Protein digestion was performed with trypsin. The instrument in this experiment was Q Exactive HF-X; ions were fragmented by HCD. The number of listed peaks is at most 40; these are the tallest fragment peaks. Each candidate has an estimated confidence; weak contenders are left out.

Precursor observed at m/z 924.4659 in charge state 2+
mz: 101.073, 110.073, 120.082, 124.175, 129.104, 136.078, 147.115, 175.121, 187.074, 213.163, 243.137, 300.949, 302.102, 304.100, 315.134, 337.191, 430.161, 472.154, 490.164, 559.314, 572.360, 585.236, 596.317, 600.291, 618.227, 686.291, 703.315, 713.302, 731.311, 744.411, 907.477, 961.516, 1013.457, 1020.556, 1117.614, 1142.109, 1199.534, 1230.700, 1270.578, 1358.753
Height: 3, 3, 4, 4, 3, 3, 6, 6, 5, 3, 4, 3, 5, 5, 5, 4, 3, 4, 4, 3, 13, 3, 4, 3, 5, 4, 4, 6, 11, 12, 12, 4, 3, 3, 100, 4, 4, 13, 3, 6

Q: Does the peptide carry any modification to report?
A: Nope.

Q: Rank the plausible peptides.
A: {"GMDGEQLPIYGDGLNIR": 0.99}

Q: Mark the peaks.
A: 101.073 -> immonium Q, 136.078 -> immonium Y, 175.121 -> y(1), 187.074 -> int. GE, 302.102 -> int. DGE, 304.100 -> b(3), 315.134 -> int. GEQ, 430.161 -> int. DGEQ, 472.154 -> b(5)-H2O, 490.164 -> b(5), 559.314 -> y(10) 2+, 572.360 -> y(5), 618.227 -> b(6), 703.315 -> a(7), 713.302 -> b(7)-H2O, 731.311 -> b(7), 744.411 -> y(7), 907.477 -> y(8), 1020.556 -> y(9), 1117.614 -> y(10), 1230.700 -> y(11), 1358.753 -> y(12)

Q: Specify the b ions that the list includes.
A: b3, b5, b6 and b7.

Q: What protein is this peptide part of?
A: dTDP-glucose 4,6-dehydratase (rfbB, A0A4R9CNZ2, Carnobacterium divergens), residues 198 to 214.

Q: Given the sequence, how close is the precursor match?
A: Against the calculated m/z of 924.4515, the error is +15.6 ppm.